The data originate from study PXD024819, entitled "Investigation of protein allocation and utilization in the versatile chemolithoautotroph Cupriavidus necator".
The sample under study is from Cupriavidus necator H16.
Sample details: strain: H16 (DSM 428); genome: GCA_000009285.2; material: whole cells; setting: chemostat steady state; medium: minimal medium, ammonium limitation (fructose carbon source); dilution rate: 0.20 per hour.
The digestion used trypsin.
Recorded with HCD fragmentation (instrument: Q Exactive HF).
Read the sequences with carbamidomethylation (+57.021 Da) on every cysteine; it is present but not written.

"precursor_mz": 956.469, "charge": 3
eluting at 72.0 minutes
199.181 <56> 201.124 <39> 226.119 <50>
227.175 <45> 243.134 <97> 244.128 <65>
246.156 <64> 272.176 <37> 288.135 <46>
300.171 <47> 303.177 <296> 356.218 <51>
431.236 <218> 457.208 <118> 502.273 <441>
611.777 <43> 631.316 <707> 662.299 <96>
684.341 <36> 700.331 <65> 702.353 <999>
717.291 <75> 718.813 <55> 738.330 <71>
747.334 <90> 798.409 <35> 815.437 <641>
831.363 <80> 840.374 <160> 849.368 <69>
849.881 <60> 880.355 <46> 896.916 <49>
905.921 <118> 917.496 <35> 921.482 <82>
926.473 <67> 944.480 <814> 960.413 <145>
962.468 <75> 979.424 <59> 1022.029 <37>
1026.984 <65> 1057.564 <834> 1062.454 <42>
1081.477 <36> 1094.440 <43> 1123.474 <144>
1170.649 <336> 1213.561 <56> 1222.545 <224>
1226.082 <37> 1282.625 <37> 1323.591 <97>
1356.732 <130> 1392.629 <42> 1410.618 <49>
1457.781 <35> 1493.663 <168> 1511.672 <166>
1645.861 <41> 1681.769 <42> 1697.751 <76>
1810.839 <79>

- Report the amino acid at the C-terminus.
  Arginine (R)

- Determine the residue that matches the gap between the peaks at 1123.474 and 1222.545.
  A residue mass of 99.068, that of valine (V), matches the observed gap of 99.071.

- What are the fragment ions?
    246.156 y(2)
  303.177 y(3)
  431.236 y(4)
  502.273 y(5)
  631.316 y(6)
  702.353 y(7)
  815.437 y(8)
  944.480 y(9)
  1057.564 y(10)
  1170.649 y(11)
  1356.732 y(12)
  1457.781 y(13)
  1645.861 y(15)
  244.128 b(2)
  700.331 b(6)
  831.363 b(7)
  960.413 b(8)
  1123.474 b(9)
  1222.545 b(10)
  611.777 b(10)^2+
  1323.591 b(11)
  662.299 b(11)^2+
  1410.618 b(12)
  1511.672 b(13)
  1697.751 b(14)
  1810.839 b(15)
  905.921 b(15)^2+
  962.468 b(16)^2+
  1026.984 b(17)^2+
  684.341 y(7)-H2O
  798.409 y(8)-NH3
  926.473 y(9)-H2O
  226.119 b(2)-H2O
  1493.663 b(13)-H2O
  747.334 b(13)-H2O^2+
  840.374 b(14)-H2O^2+
  896.916 b(15)-H2O^2+
  199.181 int(LL-CO)
  201.124 int(VT)
  227.175 int(LL)
  243.134 int(LE)
  272.176 int(WL-CO)
  288.135 int(TW)
  300.171 int(WL)
  356.218 int(LLE)
  457.208 int(DPPF)
  717.291 int(PPFDME)

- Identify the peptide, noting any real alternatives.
  KDPPFDMEYVTSTWLLELAEAQGAR
Reliability: very strong

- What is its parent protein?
  Glutathione synthetase (gshB, Q0KEU7), residues 86 to 110.

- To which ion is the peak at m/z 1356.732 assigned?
  The peak at m/z 1356.732 is assigned to y(12), which represents the last 12 residues (WLLELAEAQGAR), charge 1+.